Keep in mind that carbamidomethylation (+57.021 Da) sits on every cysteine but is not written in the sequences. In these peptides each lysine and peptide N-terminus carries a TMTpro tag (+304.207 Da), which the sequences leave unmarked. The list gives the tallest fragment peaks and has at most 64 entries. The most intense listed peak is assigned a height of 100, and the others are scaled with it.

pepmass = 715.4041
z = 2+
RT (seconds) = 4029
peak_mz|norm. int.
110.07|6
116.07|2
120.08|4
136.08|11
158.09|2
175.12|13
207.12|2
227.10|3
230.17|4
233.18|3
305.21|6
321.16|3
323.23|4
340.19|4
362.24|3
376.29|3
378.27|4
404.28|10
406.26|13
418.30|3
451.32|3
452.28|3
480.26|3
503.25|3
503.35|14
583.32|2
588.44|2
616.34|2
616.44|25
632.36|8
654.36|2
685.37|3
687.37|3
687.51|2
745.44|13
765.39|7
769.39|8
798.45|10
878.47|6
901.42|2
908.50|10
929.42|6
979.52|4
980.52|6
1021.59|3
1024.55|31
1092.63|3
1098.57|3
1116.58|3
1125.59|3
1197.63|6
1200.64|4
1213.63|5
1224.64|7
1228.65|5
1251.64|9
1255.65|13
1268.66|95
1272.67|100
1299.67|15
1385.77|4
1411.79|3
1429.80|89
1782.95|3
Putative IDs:
#1 TPEIYLAYR (prob. 0.99)
PTMs: only the fixed ones | Bond coverage: 7 of 8 | Neutral mass: 1428.794 Da
Fragment ions: 175.12 y1 | 685.37 y5 | 798.45 y6 | 1024.55 y8 | 406.26 b1 | 632.36 b3 | 745.44 b4 | 908.50 b5 | 1021.59 b6 | 1092.63 b7 | 158.09 y1-NH3 | 321.16 y2-NH3 | 378.27 a1 | 1429.80 precursor | 136.08 imm Y | 305.21 intact tag
Probable co-eluting peptide: FMADCPHTIGVEFGTR (3+), giving 480.26 y4 | 583.32 b2 | 654.36 b3 | 765.39 y7 | 769.39 b4 | 878.47 y8 | 929.42 b5 | 979.52 y9 | 1116.58 y10 | 1213.63 y11

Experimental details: The sample was prepared from Rattus norvegicus. The sample: material: hippocampus; time: aged (70 weeks old at start); tmt mix: ethanol gavage and water gavage rats; fraction: 4. Digestion of the proteins employed trypsin. Instrument used: Q Exactive HF.